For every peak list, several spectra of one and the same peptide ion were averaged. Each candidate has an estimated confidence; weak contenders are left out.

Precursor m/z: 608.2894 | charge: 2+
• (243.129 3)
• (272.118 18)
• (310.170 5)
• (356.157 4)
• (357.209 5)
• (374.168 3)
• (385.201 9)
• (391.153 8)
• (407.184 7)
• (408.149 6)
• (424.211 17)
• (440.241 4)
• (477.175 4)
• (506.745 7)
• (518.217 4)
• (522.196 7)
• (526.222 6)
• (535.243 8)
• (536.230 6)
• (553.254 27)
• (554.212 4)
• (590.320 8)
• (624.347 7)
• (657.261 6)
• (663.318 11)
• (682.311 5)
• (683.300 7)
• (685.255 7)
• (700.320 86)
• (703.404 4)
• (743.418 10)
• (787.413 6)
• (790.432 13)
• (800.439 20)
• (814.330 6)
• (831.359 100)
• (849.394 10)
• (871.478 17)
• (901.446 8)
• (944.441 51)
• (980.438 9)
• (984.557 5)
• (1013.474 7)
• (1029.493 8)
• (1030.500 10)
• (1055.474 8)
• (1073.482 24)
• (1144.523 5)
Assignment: AAELMFENYK
Certainty: secure, 99%
Explained intensity: 71%
Backbone bonds with an ion: 8 of 9
Labelled peaks: 243.13 = int. EL, 272.12 = b3, 310.17 = y2, 356.16 = int. ELM-H2O, 357.21 = a4, 374.17 = int. ELM, 385.20 = b4, 391.15 = int. FEN, 407.18 = y3-NH3, 408.15 = int. MFE, 424.21 = y3, 522.20 = int. MFEN, 535.24 = y4-H2O, 536.23 = y4-NH3, 553.25 = y4, 554.21 = int. FENY, 663.32 = b6, 682.31 = y5-H2O, 683.30 = y5-NH3, 700.32 = y5, 814.33 = y6-NH3, 831.36 = y6, 944.44 = y7, 1055.47 = y8-H2O, 1073.48 = y8, 1144.52 = y9

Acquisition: The sample material stems from Zea mays. Fragmentation | CID.